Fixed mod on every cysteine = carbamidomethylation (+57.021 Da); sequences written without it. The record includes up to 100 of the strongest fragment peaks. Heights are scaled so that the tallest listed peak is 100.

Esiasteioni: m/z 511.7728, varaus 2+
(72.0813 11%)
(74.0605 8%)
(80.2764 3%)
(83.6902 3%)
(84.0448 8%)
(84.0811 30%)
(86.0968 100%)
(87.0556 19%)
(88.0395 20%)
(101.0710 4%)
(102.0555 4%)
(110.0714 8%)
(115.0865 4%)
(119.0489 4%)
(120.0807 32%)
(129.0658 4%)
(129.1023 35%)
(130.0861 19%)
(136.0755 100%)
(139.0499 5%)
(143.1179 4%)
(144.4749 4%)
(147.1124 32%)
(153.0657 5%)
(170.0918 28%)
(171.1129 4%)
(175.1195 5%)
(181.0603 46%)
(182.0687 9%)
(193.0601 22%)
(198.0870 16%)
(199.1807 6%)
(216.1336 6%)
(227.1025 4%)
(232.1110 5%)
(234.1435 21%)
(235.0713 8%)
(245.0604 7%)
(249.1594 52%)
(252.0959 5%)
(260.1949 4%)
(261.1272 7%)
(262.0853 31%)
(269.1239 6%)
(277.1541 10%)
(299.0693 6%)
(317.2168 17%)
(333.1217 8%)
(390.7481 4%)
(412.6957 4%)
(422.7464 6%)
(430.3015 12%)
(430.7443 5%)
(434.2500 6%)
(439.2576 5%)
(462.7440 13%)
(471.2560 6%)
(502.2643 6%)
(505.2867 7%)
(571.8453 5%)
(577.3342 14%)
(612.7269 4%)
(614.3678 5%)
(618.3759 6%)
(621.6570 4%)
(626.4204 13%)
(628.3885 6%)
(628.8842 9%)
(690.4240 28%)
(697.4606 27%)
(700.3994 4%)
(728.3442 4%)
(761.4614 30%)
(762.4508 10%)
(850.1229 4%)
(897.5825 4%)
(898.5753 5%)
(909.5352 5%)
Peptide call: NM[Oxidation]ALM[Oxidation]LGIK - 99%
Modifications: oxidation on M2 and oxidation on M5 | Molecular formula: C43H79N11O13S2 | Precursor mass error: +1.0 ppm | Matched intensity: 42% | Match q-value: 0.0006 | Protein's organism: Pseudoramibacter alactolyticus
Ion assignments: 84.0811 [imm. K-NH3], 86.0968 [imm. L/I], 87.0556 [a1+], 129.1023 [y1-H2O+], 130.0861 [y1-NH3+], 147.1124 [y1+], 198.0870 [b2-CH4SO+], 245.0604 [b2-NH3+], 260.1949 [y2+], 262.0853 [b2+], 269.1239 [b3-CH4SO+], 317.2168 [y3+], 333.1217 [b3+], 430.3015 [y4+], 577.3342 [y5+], 626.4204 [y6-CH4SO+], 690.4240 [y6+], 697.4606 [y7-CH4SO+], 761.4614 [y7+]

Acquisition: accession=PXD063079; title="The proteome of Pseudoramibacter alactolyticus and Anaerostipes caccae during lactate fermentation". Species listed for the study: Anaerostipes caccae and Pseudoramibacter alactolyticus. Experimental condition: material: cells; time: mid-exponential phase. The digesting enzyme was trypsin. For these measurements the instrument was Q Exactive and fragmentation was done by HCD.